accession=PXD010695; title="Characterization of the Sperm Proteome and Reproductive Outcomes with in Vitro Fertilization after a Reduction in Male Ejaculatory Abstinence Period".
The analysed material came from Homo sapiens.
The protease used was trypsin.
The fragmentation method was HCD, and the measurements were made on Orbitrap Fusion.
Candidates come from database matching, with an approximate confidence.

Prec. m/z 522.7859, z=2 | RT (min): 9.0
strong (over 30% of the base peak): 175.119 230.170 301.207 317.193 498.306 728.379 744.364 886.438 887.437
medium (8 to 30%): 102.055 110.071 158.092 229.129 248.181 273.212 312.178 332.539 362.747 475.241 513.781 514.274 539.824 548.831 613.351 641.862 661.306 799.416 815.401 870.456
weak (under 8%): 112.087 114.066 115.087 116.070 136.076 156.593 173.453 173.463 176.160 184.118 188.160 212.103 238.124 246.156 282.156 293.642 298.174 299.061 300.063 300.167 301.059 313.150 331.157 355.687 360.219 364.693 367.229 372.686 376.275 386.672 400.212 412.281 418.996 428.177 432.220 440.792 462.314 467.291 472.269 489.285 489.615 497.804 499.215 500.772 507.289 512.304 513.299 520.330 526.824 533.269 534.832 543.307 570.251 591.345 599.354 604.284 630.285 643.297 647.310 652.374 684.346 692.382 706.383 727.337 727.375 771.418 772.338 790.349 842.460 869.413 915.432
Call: [TMT6plex]-APNTDAAR
Conf.: 0.99
Theoretical neutral mass: 1043.5563 Da
Mass error: +0.9 ppm
Explained intensity: 53%
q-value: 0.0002
Source protein: Zinc finger protein 185 (ZNF185, O15231)
Protein positions: 333-340
Protein's organism: Homo sapiens
Precursor neutral mass: 1043.557 Da
Peaks accounted for: 112.087 = immonium R-NH3, 158.092 = y1-NH3, 175.119 = y1, 212.103 = PN internal, 229.129 = y2-NH3, 230.170 = intact tag, 246.156 = y2, 273.212 = a1, 300.167 = y3-NH3, 301.207 = b1, 313.150 = PNT internal, 317.193 = y3, 372.686 = y7++, 428.177 = PNTD internal, 432.220 = y4, 499.215 = PNTDA internal, 512.304 = b3, 513.781 = p-H2O++, 514.274 = p-NH3++, 533.269 = y5, 570.251 = PNTDAA internal, 613.351 = b4, 630.285 = y6-NH3, 647.310 = y6, 727.337 = y7-NH3, 728.379 = b5, 744.364 = y7, 771.418 = a6, 799.416 = b6, 842.460 = a7, 870.456 = b7